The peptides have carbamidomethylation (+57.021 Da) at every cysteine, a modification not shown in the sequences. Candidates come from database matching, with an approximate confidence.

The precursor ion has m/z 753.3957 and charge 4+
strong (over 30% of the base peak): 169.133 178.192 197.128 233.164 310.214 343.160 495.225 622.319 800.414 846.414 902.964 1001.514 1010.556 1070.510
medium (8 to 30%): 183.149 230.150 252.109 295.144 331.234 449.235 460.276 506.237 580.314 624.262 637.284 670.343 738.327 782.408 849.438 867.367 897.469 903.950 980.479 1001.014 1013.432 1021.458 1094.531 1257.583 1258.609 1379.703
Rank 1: AGVDVTKEPIPVLPTVHYNMGGIPTNYK, very likely
Modified residues: none
Molecular formula: C137H216N34O40S
Source protein: Succinate dehydrogenase [ubiquinone] flavoprotein subunit, mitochondrial (SDHA, P31040)
Species: Homo sapiens
Precursor neutral mass: 3009.554 Da
Termini: one end was not made by the enzyme
Order taken from the database: A1-D4, V5-E8, P11-V12, P14-H17, G21-I23, P24-K28
Matched peaks:
- internal PV-CO, 169.133
- internal PV, 197.128
- internal TK, 230.150
- internal IPV, 310.214
- b4, 343.160
- b9++, 449.235
- y5, 622.319
- b8-H2O, 782.408
- b8, 800.414
- y15++, 846.414
- y8, 849.438
- b9, 897.469
- y16++, 902.964
- y9, 980.479
- y18++, 1001.014
- y18++ 13C, 1001.514
- b10, 1010.556
- y10, 1094.531
- y11, 1257.583

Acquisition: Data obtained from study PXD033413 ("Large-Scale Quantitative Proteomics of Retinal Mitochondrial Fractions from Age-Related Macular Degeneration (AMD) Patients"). The material is from Homo sapiens. Recorded for this sample: material: retinal pigment epithelium, organelle-enriched fraction; clinical group: no AMD (Minnesota Grading System stage 1). The protein sample was treated with trypsin for digestion. Spectra from Orbitrap Fusion Lumos.